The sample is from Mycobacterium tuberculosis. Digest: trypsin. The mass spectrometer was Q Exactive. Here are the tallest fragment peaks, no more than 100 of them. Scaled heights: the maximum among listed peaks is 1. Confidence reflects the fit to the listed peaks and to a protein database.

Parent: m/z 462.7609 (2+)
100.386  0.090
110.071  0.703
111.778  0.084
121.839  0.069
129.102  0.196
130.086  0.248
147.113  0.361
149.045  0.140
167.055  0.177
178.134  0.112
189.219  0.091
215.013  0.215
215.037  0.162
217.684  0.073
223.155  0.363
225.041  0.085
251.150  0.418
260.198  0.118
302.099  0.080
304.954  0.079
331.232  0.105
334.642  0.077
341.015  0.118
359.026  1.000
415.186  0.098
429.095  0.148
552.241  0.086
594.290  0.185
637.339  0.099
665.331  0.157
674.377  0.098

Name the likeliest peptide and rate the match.
HLIDDALK [99%]

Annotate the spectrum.
- imm. H, 110.071
- y_1-18, 129.102
- y_1-17, 130.086
- y_1, 147.113
- a_2, 223.155
- b_2, 251.150
- y_2, 260.198
- internal DDA, 302.099
- y_3, 331.232
- internal IDDA, 415.186
- b_5, 594.290
- b_6, 665.331
- y_6, 674.377